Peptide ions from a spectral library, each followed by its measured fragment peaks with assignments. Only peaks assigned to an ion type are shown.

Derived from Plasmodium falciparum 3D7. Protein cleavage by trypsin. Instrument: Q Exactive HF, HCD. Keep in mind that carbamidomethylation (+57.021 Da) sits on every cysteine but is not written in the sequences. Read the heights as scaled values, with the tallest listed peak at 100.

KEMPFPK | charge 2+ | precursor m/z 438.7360
m/z 70.066 intensidad 38 "immonium P"
m/z 84.045 intensidad 2 "immonium E-18"
m/z 84.081 intensidad 100 "immonium K-17"
m/z 101.108 intensidad 6 "a1"
m/z 102.055 intensidad 2 "immonium E"
m/z 104.053 intensidad 2 "immonium M"
m/z 120.081 intensidad 11 "immonium F"
m/z 129.102 intensidad 38 "y1-18"
m/z 130.086 intensidad 6 "y1-17"
m/z 147.113 intensidad 13 "y1"
m/z 226.155 intensidad 11 "y2-18"
m/z 240.134 intensidad 4 "b2-18"
m/z 241.118 intensidad 6 "b2-17"
m/z 244.165 intensidad 47 "y2"
m/z 340.133 intensidad 2 "int EMP-18"
m/z 358.146 intensidad 2 "int EMP"
m/z 371.175 intensidad 3 "b3-18"
m/z 372.157 intensidad 4 "b3-17"
m/z 376.168 intensidad 5 "int MPF"
m/z 389.186 intensidad 4 "b3"
m/z 391.236 intensidad 3 "y3"
m/z 486.238 intensidad 2 "b4"
m/z 488.287 intensidad 8 "y4"
m/z 616.282 intensidad 2 "b5-17"
m/z 619.325 intensidad 4 "y5"
m/z 633.307 intensidad 3 "b5"
m/z 730.358 intensidad 2 "b6"
m/z 748.370 intensidad 3 "y6"
Match confidence: firm

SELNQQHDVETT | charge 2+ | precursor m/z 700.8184
m/z 102.055 intensidad 23 "y1-18"
m/z 110.072 intensidad 14 "immonium H"
m/z 120.066 intensidad 46 "y1"
m/z 189.087 intensidad 69 "a2"
m/z 199.072 intensidad 6 "b2-18"
m/z 203.102 intensidad 47 "y2-18"
m/z 213.086 intensidad 9 "int ET-18"
m/z 217.082 intensidad 100 "b2"
m/z 221.113 intensidad 40 "y2"
m/z 228.133 intensidad 13 "int LN"
m/z 231.096 intensidad 8 "int ET"
m/z 243.108 intensidad 6 "int NQ"
m/z 253.091 intensidad 14 "int HD"
m/z 330.165 intensidad 13 "b3"
m/z 352.158 intensidad 6 "int HDV"
m/z 356.191 intensidad 6 "int LNQ"
m/z 381.150 intensidad 6 "int QHD"
m/z 444.208 intensidad 5 "b4"
m/z 476.709 intensidad 5 "b8(2+)"
m/z 481.202 intensidad 11 "int HDVE"
m/z 572.262 intensidad 5 "b5"
m/z 683.299 intensidad 10 "b6-17"
m/z 837.384 intensidad 6 "b7"
m/z 935.386 intensidad 15 "b8-17"
m/z 952.412 intensidad 32 "b8"
m/z 1023.484 intensidad 9 "a9"
m/z 1034.444 intensidad 7 "b9-17"
m/z 1051.478 intensidad 19 "b9"
m/z 1163.490 intensidad 7 "b10-17"
m/z 1180.520 intensidad 19 "b10"
Match confidence: firm